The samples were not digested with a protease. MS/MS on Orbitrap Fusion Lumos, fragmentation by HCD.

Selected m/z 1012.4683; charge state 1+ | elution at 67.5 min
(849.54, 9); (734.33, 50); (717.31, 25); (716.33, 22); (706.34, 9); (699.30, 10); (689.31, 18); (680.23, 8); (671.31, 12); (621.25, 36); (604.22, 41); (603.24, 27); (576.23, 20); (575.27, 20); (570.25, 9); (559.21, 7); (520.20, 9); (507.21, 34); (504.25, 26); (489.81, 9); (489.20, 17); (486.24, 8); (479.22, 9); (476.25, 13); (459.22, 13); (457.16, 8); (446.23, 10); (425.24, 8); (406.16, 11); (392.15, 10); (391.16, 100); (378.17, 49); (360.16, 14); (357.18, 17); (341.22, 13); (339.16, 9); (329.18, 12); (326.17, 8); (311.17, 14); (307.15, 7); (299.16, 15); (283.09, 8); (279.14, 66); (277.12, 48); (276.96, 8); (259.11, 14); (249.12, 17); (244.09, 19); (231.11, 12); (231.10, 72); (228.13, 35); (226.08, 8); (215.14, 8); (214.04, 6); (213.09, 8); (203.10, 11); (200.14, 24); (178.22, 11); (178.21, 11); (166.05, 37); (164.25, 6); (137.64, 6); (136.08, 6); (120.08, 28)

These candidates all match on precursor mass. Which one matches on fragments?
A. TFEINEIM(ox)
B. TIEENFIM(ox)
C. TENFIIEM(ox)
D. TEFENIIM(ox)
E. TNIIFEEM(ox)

Answer: D (TEFENIIM(ox)).

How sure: 99%
Explained peaks: imm(F) (120.08) | y1 (166.05) | NI-CO internal (200.14) | a2 (203.10) | y2-CH4SO (215.14) | EN-H2O internal (226.08) | NI internal (228.13) | b2 (231.10) | EN internal (244.09) | EF-CO internal (249.12) | EF-H2O internal (259.11) | EF internal (277.12) | y2 (279.14) | ENI-H2O internal (339.16) | NII internal (341.22) | ENI internal (357.18) | b3 (378.17) | FEN internal (391.16) | EFE internal (406.16) | a4 (479.22) | b4-H2O (489.20) | FENI internal (504.25) | b4 (507.21) | EFEN internal (520.20) | b5-H2O (603.24) | b5-NH3 (604.22) | b5 (621.25) | a6 (706.34) | b6-H2O (716.33) | b6-NH3 (717.31) | b6 (734.33)